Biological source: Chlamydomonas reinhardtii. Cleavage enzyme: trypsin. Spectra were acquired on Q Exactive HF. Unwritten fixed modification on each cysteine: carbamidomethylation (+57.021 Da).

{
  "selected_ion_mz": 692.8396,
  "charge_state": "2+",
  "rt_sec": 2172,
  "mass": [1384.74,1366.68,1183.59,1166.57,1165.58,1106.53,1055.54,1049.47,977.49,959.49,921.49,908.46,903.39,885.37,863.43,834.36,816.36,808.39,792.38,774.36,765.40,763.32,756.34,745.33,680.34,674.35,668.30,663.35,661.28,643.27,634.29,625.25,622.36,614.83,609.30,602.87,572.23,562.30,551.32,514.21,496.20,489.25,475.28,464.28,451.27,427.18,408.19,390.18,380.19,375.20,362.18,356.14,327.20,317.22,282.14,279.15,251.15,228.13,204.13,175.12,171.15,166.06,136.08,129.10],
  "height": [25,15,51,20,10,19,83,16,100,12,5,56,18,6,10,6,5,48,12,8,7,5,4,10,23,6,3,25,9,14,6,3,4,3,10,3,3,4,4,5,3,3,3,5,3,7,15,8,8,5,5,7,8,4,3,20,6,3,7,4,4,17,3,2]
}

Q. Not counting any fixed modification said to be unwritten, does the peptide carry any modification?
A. Yes. Present: formylation on the N-terminus.

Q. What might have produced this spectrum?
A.
* [Formyl]-HLEPEEASFIGK [0.85]
* anything else [0.15]

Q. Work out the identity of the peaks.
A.
m/z 204.13: y2+
m/z 317.22: y3+
m/z 464.28: y4+
m/z 551.32: y5+
m/z 622.36: y6+
m/z 977.49: y9+
m/z 489.25: y9++
m/z 1106.53: y10+
m/z 166.06: b1+
m/z 279.15: b2+
m/z 408.19: b3+
m/z 634.29: b5+
m/z 763.32: b6+
m/z 834.36: b7+
m/z 129.10: y1-H2O+
m/z 863.43: y8-NH3+
m/z 959.49: y9-H2O+
m/z 390.18: b3-H2O+
m/z 745.33: b6-H2O+
m/z 816.36: b7-H2O+
m/z 903.39: b8-H2O+
m/z 251.15: a2+
m/z 380.19: a3+
m/z 356.14: int(EPE)
m/z 427.18: int(PEEA)
m/z 514.21: int(PEEAS)
m/z 661.28: int(PEEASF)

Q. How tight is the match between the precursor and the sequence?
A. The error is -1.7 ppm, given a calculated m/z of 692.8408.